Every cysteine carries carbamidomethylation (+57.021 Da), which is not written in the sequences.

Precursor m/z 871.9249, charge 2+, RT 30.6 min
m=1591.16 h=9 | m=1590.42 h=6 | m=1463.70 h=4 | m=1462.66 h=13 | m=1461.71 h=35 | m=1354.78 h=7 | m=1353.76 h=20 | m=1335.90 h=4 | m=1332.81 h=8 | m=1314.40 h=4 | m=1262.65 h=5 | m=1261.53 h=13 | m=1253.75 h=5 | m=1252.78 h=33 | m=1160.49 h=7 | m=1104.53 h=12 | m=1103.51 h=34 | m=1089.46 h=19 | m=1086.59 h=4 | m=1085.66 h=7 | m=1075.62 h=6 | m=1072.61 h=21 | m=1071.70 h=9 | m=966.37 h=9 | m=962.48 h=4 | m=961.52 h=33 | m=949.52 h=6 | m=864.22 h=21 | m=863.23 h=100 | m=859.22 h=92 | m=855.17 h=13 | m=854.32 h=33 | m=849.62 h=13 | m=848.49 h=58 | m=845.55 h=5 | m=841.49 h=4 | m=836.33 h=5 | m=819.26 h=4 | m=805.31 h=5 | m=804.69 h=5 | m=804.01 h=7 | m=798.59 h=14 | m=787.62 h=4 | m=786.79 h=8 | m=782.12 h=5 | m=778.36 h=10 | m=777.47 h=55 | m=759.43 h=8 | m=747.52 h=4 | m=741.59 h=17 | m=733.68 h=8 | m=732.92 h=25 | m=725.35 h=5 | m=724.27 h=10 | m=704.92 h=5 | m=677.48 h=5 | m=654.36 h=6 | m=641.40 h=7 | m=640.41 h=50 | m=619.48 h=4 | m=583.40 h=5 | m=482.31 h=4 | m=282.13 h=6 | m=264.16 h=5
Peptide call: FNQTYQLAHGTAEEK(+6), probability 0.99
Precursor error: -0.8 ppm
Source protein: Tubulin--tyrosine ligase-like protein 12 (Ttll12, Q3UDE2)
Location: 168-182
Species: Mus musculus
Measured neutral mass: 1741.835 Da
Assigned peaks:
m=1591.16 h=9 "none" | m=1590.42 h=6 "none" | m=1463.70 h=4 "none" | m=1462.66 h=13 "b13 M+1" | m=1461.71 h=35 "b13" | m=1354.78 h=7 "y12 M+1" | m=1353.76 h=20 "y12" | m=1335.90 h=4 "none" | m=1332.81 h=8 "b12" | m=1314.40 h=4 "none" | m=1262.65 h=5 "b11 M+1" | m=1261.53 h=13 "b11" | m=1253.75 h=5 "y11 M+1" | m=1252.78 h=33 "y11" | m=1160.49 h=7 "b10" | m=1104.53 h=12 "b9 M+1" | m=1103.51 h=34 "b9" | m=1089.46 h=19 "y10" | m=1086.59 h=4 "none" | m=1085.66 h=7 "b9-18" | m=1075.62 h=6 "a9" | m=1072.61 h=21 "y10-17" | m=1071.70 h=9 "y10-18" | m=966.37 h=9 "none" | m=962.48 h=4 "y9 M+1" | m=961.52 h=33 "y9" | m=949.52 h=6 "b8-17" | m=864.22 h=21 "none" | m=863.23 h=100 "p-18(2+)" | m=859.22 h=92 "none" | m=855.17 h=13 "none" | m=854.32 h=33 "none" | m=849.62 h=13 "y8 M+1" | m=848.49 h=58 "y8" | m=845.55 h=5 "none" | m=841.49 h=4 "none" | m=836.33 h=5 "none" | m=819.26 h=4 "none" | m=805.31 h=5 "none" | m=804.69 h=5 "none" | m=804.01 h=7 "none" | m=798.59 h=14 "y14(2+)" | m=787.62 h=4 "none" | m=786.79 h=8 "none" | m=782.12 h=5 "none" | m=778.36 h=10 "y7 M+1" | m=777.47 h=55 "y7" | m=759.43 h=8 "y7-18" | m=747.52 h=4 "none" | m=741.59 h=17 "y13(2+)" | m=733.68 h=8 "none" | m=732.92 h=25 "none" | m=725.35 h=5 "none" | m=724.27 h=10 "none" | m=704.92 h=5 "none" | m=677.48 h=5 "y12(2+)" | m=654.36 h=6 "b5" | m=641.40 h=7 "y6 M+1" | m=640.41 h=50 "y6" | m=619.48 h=4 "none" | m=583.40 h=5 "y5" | m=482.31 h=4 "y4" | m=282.13 h=6 "y2" | m=264.16 h=5 "y2-18"

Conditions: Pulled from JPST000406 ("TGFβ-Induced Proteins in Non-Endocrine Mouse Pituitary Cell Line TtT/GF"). Sampled organism(s): Mus musculus. Sample details: strain: TtT/GF; material: cultured cells; silac mix: vehicle (light) and SB431542 TGFβ receptor I inhibitor (heavy); fraction: fraction 10. The digestion used trypsin. The measurements were made on LTQ Orbitrap. The fragment scans are low resolution (about ±0.5 m/z).